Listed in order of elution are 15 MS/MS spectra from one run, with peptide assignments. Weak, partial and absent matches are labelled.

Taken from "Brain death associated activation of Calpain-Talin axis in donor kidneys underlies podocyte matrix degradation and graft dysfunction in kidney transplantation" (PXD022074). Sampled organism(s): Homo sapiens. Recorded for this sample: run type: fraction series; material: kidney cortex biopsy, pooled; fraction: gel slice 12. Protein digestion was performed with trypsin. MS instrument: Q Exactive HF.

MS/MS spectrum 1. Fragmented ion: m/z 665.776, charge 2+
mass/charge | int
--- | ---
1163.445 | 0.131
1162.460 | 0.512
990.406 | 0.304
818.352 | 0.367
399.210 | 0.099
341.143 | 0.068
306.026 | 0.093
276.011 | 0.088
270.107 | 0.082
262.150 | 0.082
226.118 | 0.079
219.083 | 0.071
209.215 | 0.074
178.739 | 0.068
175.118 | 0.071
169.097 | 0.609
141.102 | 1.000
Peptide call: (+26)-AAGDGDC(cam)GTTHSR (prob. 80%)
Assigned peaks: 141.102 (a(2)+), 169.097 (b(2)+), 175.118 (y(1)+), 226.118 (b(3)+), 262.150 (y(2)+), 341.143 (b(4)+), 399.210 (y(3)+), 818.352 (y(7)+), 990.406 (y(9)+), 1162.460 (y(11)+)

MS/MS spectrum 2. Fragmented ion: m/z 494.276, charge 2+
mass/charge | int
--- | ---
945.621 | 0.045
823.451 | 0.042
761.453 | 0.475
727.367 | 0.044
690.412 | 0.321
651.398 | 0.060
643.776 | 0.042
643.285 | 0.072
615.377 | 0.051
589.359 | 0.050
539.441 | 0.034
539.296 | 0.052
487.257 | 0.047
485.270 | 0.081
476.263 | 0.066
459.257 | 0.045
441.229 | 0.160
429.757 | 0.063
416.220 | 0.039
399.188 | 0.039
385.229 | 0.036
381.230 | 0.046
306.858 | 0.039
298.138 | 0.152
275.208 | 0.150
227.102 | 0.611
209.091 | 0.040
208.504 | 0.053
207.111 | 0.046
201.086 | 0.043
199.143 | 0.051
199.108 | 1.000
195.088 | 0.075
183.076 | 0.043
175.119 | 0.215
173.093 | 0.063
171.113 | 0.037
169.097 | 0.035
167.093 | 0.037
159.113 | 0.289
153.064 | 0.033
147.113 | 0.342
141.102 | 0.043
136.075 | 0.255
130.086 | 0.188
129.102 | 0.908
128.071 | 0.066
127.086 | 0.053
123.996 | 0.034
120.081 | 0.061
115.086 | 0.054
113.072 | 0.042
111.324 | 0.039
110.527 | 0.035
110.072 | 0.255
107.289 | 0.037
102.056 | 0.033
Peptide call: (+26)-EAATSNLKK (prob. 60%)
Assigned peaks: 102.056 (imm. E), 128.071 (a(1)+), 129.102 (y(1)-H2O+), 130.086 (y(1)-NH3+), 147.113 (y(1)+), 173.093 (int. AT), 199.108 (a(2)+), 209.091 (b(2)-H2O+), 227.102 (b(2)+), 275.208 (y(2)+), 298.138 (b(3)+), 381.230 (y(7)++), 399.188 (b(4)+), 485.270 (prec-H2O++), 589.359 (y(5)+), 690.412 (y(6)+), 761.453 (y(7)+)

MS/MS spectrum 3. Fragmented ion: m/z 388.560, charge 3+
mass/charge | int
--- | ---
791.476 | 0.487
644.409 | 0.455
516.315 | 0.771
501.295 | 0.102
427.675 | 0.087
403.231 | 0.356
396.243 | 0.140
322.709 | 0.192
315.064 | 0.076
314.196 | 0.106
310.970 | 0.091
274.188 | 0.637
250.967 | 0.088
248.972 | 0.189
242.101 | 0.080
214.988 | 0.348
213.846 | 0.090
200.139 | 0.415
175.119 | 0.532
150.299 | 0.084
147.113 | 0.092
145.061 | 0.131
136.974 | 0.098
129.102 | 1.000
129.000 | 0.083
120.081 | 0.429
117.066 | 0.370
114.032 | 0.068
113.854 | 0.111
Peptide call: GSNLFKLEVR picked at isotope +1 (prob. 99%)
Backbone bonds with an ion: 7 of 9; Taxon: Homo sapiens
Assigned peaks: 117.066 (a(2)+), 120.081 (imm. F), 145.061 (b(2)+), 175.119 (y(1)+), 274.188 (y(2)+), 314.196 (y(5)-NH3++), 322.709 (y(5)++), 396.243 (y(6)++), 403.231 (y(3)+), 501.295 (y(8)-NH3++), 516.315 (y(4)+), 644.409 (y(5)+), 791.476 (y(6)+)

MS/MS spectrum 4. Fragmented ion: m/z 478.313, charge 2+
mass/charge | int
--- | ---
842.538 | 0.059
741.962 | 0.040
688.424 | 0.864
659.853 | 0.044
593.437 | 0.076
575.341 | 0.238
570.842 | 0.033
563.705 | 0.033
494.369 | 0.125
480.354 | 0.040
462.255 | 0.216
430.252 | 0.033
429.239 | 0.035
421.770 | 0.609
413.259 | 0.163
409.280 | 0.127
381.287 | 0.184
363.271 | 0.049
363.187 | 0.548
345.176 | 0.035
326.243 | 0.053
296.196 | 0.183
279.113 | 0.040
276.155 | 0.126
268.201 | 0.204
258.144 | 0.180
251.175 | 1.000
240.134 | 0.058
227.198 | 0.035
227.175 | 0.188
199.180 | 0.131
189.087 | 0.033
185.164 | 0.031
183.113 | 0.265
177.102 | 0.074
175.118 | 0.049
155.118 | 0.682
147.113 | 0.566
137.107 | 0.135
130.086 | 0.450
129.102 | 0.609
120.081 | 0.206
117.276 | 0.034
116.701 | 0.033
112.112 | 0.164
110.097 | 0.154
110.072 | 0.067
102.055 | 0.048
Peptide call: unidentified

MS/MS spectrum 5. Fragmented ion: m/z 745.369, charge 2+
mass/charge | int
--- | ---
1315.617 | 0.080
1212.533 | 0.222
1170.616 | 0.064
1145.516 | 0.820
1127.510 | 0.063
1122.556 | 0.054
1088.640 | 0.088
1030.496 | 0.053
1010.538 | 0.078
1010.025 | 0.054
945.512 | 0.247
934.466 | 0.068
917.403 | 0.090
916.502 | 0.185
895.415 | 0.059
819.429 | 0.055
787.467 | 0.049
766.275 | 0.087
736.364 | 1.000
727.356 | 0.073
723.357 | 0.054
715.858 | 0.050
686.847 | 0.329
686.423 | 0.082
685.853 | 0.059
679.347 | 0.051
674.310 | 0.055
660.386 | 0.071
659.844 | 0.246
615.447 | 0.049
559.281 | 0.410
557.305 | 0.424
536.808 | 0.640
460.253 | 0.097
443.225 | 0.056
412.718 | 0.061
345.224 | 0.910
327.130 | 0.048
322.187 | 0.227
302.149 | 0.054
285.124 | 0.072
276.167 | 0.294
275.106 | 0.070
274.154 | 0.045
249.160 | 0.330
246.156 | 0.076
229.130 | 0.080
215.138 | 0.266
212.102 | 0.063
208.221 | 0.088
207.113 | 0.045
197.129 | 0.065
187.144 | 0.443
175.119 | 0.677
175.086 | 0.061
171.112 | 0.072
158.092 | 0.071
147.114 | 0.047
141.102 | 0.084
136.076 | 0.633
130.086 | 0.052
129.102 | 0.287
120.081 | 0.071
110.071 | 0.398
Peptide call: (ac)-EMDRETLIDVAR (prob. 65%)
Assigned peaks: 158.092 (y(1)-NH3+), 171.112 (int. VA), 175.119 (y(1)+), 187.144 (int. TL-CO), 197.129 (int. TL-H2O), 215.138 (int. TL), 229.130 (y(2)-NH3+), 246.156 (y(2)+), 275.106 (a(2)+), 345.224 (y(3)+), 443.225 (y(4)-NH3+), 460.253 (y(4)+), 536.808 (y(9)++), 659.844 (y(11)++), 686.423 (y(6)+), 736.364 (prec-H2O++), 787.467 (y(7)+), 916.502 (y(8)+), 917.403 (b(7)+), 1030.496 (b(8)+), 1127.510 (b(9)-H2O+), 1145.516 (b(9)+), 1170.616 (y(10)-NH3+), 1315.617 (b(11)+)

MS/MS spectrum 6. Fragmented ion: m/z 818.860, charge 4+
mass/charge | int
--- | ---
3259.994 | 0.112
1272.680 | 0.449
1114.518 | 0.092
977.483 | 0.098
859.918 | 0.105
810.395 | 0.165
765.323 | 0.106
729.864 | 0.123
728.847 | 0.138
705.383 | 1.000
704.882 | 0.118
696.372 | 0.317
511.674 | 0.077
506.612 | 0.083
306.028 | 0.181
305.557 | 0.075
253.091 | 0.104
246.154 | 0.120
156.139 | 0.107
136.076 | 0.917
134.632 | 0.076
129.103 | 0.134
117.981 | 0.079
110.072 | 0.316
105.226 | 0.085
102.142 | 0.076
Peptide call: GTKEDLHLPSTNYYVYYDTDMDQAM(ox)ER picked at isotope +1 (prob. 50%) or GTKEDLHLPSTNYYVYYDTDM(ox)DQAMER picked at isotope +1 (prob. 5%)
Assigned peaks, assuming the first: 110.072 (imm. H), 136.076 (imm. Y), 728.847 (b(13)++), 765.323 (y(6)+), 810.395 (b(14)++), 859.918 (b(15)++)

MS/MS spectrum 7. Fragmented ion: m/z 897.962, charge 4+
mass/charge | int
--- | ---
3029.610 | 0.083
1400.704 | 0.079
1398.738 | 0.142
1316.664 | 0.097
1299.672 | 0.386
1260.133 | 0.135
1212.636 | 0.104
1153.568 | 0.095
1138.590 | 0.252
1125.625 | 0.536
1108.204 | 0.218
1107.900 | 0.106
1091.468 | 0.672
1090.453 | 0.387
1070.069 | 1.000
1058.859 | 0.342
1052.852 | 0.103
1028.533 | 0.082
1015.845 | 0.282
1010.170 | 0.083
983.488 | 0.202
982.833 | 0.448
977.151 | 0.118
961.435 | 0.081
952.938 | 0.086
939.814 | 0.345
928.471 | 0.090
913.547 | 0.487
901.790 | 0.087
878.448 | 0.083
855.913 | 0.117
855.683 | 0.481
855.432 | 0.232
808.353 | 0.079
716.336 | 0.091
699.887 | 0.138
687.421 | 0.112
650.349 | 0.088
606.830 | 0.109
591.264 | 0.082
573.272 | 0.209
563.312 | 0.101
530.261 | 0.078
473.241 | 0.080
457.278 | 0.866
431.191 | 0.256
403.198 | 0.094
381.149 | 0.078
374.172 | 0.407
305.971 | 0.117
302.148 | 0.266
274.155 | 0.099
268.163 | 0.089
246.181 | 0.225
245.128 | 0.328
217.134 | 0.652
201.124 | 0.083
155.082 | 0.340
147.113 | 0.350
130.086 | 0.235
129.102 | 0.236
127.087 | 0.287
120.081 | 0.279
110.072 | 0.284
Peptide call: IGPFEVENALNEHPSVAESAVVSSPDP(ox)IRGEVVK (prob. 70%)
Assigned peaks: 110.072 (imm. H), 120.081 (imm. F), 127.087 (int. GP-CO), 129.102 (y(1)-H2O+), 130.086 (y(1)-NH3+), 147.113 (y(1)+), 155.082 (int. GP), 217.134 (int. PF-CO), 245.128 (int. PF), 246.181 (y(2)+), 268.163 (b(3)+), 302.148 (int. GPF), 374.172 (int. PFE), 381.149 (int. NEH), 431.191 (int. GPFE), 457.278 (y(8)++), 473.241 (int. PFEV), 563.312 (y(10)++), 606.830 (y(11)++), 650.349 (y(12)++), 687.421 (y(6)+), 699.887 (y(13)++), 855.432 (y(32)++++), 855.683 (y(32)++++ M+1), 901.790 (y(26)+++), 913.547 (y(8)+), 939.814 (y(27)+++), 982.833 (y(28)+++), 1015.845 (y(29)+++), 1058.859 (y(30)+++), 1070.069 (y(21)++), 1107.900 (y(31)+++), 1125.625 (y(10)+), 1138.590 (y(22)++), 1212.636 (y(11)+), 1260.133 (y(24)++), 1299.672 (y(12)+), 1316.664 (y(25)++), 1398.738 (y(13)+), 1400.704 (y(27)-NH3++)

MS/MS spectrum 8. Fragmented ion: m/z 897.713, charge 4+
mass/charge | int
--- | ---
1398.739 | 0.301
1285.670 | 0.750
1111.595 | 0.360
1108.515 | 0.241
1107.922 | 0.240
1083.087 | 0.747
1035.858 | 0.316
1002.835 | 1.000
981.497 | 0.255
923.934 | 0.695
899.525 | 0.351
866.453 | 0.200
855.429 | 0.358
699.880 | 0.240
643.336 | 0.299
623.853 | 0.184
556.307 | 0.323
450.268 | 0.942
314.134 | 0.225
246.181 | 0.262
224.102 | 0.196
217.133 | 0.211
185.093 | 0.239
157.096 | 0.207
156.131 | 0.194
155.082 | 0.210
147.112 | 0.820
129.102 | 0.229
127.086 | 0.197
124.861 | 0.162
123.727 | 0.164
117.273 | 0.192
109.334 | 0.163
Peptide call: IGPSEVENALM(ox)EHPAVVETAVISSPDP(ox)VRGEVVK (prob. 35%)
Assigned peaks: 127.086 (int. GP-CO), 129.102 (y(1)-H2O+), 147.112 (y(1)+), 155.082 (int. GP), 157.096 (int. PS-CO), 185.093 (int. PS), 246.181 (y(2)+), 314.134 (int. PSE), 450.268 (y(8)++), 556.307 (y(10)++), 643.336 (y(12)++), 699.880 (y(13)++), 899.525 (y(8)+), 1083.087 (y(21)++), 1111.595 (y(10)+), 1285.670 (y(12)+), 1398.739 (y(13)+)

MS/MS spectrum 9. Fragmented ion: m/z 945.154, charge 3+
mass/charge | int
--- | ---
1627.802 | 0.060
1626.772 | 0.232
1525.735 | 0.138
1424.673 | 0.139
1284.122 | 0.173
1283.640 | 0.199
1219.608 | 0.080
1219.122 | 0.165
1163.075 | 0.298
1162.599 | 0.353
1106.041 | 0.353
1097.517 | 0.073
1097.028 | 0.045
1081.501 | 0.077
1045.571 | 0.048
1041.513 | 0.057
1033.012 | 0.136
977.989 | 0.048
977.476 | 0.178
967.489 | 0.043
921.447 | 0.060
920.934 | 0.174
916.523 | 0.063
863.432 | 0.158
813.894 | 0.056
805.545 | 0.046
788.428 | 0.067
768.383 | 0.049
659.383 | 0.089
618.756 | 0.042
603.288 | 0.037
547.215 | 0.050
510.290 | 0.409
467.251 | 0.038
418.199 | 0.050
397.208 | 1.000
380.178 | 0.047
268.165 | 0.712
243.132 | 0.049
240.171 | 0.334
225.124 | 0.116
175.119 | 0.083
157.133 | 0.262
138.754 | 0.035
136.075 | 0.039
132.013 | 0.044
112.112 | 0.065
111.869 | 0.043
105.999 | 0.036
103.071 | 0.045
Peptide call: (+26)-IQEIIEQLDVTTSEYEKEKLNER (prob. 85%)
Backbone bonds with an ion: 16 of 22; Taxon: Homo sapiens
Assigned peaks: 112.112 (a(1)+), 136.075 (imm. Y), 175.119 (y(1)+), 225.124 (int. EI-H2O), 240.171 (a(2)+), 243.132 (int. EI), 268.165 (b(2)+), 380.178 (b(3)-NH3+), 397.208 (b(3)+), 418.199 (y(3)+), 510.290 (b(4)+), 659.383 (y(5)+), 788.428 (y(6)+), 813.894 (y(13)++), 863.432 (y(14)++), 916.523 (y(7)+), 920.934 (y(15)++), 977.476 (y(16)++), 1033.012 (y(17)-NH3++), 1041.513 (y(17)++), 1045.571 (y(8)+), 1097.028 (y(18)-H2O++), 1097.517 (y(18)-NH3++), 1106.041 (y(18)++), 1162.599 (y(19)++), 1219.122 (y(20)++), 1283.640 (y(21)++), 1525.735 (y(12)+), 1626.772 (y(13)+)

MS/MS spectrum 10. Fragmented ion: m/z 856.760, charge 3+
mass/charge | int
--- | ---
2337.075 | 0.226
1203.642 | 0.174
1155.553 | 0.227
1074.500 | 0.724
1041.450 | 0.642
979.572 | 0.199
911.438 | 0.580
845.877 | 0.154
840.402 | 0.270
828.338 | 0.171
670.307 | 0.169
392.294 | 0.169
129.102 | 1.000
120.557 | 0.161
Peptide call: DEWLRPEDLPIKYAGLSTC(cam)FR picked at isotope +2 (prob. 90%)
Backbone bonds with an ion: 3 of 20; Taxon: Homo sapiens
Assigned peaks: 840.402 (y(7)+), 911.438 (y(8)+), 1074.500 (y(9)+)

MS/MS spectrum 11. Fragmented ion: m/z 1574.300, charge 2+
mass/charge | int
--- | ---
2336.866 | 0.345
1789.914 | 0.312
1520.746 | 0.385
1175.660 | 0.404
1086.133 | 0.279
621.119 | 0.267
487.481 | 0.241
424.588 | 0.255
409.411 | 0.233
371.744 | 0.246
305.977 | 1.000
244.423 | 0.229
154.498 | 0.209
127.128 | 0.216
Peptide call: LVNSVAGC(cam)ADDALAGLVAC(cam)NPNLQLLQGHR picked at isotope +1 (prob. 50%) or LVNSVAGC(cam)ADDALAGLVAC(cam)N(deam)PNLQLLQGHR (prob. 5%)
Assigned peaks, assuming the first: 1175.660 (y(10)+), 1520.746 (y(13)+), 1789.914 (y(16)+)

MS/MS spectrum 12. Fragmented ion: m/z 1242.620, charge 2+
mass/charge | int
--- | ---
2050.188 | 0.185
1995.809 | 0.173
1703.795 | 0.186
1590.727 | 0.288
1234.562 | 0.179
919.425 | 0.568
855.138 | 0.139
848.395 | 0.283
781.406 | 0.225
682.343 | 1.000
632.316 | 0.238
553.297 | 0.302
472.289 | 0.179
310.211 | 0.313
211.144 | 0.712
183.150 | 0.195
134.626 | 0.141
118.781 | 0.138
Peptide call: (+26)-AIVAGDEVIQEVDTVASEC(cam)PSLR (prob. 90%)
Backbone bonds with an ion: 11 of 22
Assigned peaks: 183.150 (a(2)+), 211.144 (b(2)+), 310.211 (b(3)+), 472.289 (y(4)+), 553.297 (b(6)+), 632.316 (y(5)+), 682.343 (b(7)+), 781.406 (b(8)+), 848.395 (y(7)+), 919.425 (y(8)+), 1234.562 (y(11)+), 1590.727 (y(14)+), 1703.795 (y(15)+)

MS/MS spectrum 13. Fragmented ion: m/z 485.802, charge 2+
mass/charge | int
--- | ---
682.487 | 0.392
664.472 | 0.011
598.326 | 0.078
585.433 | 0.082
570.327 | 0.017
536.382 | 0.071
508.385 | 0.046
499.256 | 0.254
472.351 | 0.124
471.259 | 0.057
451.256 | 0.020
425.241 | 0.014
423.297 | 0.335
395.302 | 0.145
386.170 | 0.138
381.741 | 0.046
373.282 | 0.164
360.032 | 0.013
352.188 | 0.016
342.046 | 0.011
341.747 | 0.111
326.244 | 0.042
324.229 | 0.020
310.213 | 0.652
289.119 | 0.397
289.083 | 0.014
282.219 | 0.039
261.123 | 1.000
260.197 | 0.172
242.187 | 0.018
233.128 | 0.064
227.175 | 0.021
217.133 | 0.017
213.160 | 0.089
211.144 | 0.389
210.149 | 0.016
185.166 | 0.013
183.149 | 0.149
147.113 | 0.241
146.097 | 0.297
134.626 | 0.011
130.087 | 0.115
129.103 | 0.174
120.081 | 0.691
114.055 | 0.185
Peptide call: (+26)-FDPLVILK (prob. 90%)
Backbone bonds with an ion: 6 of 7
Assigned peaks: 120.081 (imm. F), 129.103 (y(1)-H2O+), 130.087 (y(1)-NH3+), 146.097 (a(1)+), 147.113 (y(1)+), 183.149 (int. PL-CO), 185.166 (int. LV-CO), 211.144 (int. PL), 213.160 (int. LV), 227.175 (int. IL), 242.187 (y(2)-H2O+), 260.197 (y(2)+), 261.123 (a(2)+), 289.119 (b(2)+), 310.213 (int. PLV), 326.244 (int. LVI), 341.747 (y(6)++), 373.282 (y(3)+), 386.170 (b(3)+), 423.297 (int. PLVI), 425.241 (int. DPLV), 471.259 (a(4)+), 472.351 (y(4)+), 499.256 (b(4)+), 536.382 (int. PLVIL), 570.327 (a(5)+), 585.433 (y(5)+), 598.326 (b(5)+), 682.487 (y(6)+)

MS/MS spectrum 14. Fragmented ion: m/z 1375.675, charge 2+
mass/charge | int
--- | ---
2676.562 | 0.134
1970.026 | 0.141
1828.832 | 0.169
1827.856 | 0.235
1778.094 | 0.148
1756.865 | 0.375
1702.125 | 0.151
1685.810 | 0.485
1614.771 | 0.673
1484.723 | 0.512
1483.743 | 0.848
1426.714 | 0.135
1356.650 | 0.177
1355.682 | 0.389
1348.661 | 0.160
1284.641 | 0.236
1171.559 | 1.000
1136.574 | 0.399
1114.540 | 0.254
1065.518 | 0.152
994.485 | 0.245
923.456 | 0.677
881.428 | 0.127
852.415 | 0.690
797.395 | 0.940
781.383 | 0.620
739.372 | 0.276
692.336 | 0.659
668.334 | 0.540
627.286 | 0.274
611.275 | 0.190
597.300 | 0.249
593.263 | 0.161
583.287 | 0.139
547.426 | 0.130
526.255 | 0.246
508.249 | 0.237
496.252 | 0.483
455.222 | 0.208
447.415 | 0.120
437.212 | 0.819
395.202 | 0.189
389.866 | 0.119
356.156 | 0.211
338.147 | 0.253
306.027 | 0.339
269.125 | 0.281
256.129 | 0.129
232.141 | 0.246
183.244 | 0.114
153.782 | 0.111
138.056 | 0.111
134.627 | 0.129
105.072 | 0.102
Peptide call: (+26)-SAAPGGGSVAAAAAAMGAALGSMVGLMTYGR (prob. 80%)
Assigned peaks: 232.141 (y(2)+), 256.129 (b(3)+), 269.125 (int. PGGG), 356.156 (int. PGGGS), 395.202 (y(3)+), 455.222 (int. PGGGSV), 496.252 (y(4)+), 593.263 (b(8)-H2O+), 611.275 (b(8)+), 627.286 (y(5)+), 692.336 (b(9)-H2O+), 781.383 (b(10)+), 797.395 (y(7)+), 852.415 (b(11)+), 923.456 (b(12)+), 994.485 (b(13)+), 1065.518 (b(14)+), 1114.540 (y(10)+), 1136.574 (b(15)+), 1171.559 (y(11)+), 1284.641 (y(12)+), 1355.682 (y(13)+), 1426.714 (y(14)+), 1483.743 (y(15)+), 1614.771 (y(16)+), 1685.810 (y(17)+), 1756.865 (y(18)+), 1827.856 (y(19)+)

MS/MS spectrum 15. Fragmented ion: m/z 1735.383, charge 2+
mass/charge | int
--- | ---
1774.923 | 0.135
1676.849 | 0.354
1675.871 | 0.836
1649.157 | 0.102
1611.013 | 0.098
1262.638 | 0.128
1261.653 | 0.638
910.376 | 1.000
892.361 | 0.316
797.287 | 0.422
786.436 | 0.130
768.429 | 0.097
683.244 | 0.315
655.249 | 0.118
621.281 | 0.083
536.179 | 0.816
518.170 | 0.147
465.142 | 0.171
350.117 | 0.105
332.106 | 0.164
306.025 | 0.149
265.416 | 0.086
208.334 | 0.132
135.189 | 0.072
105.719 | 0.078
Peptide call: (ac)-FC(cam)DAFNIPLITFVDVPGFLPGTAQEYGGIIR (prob. 40%)
Assigned peaks: 332.106 (b(2)-H2O+), 350.117 (b(2)+), 465.142 (b(3)+), 518.170 (b(4)-H2O+), 536.179 (b(4)+), 655.249 (a(5)+), 683.244 (b(5)+), 797.287 (b(6)+), 892.361 (b(7)-H2O+), 910.376 (b(7)+), 1261.653 (y(12)+), 1675.871 (y(16)+), 1774.923 (y(17)+)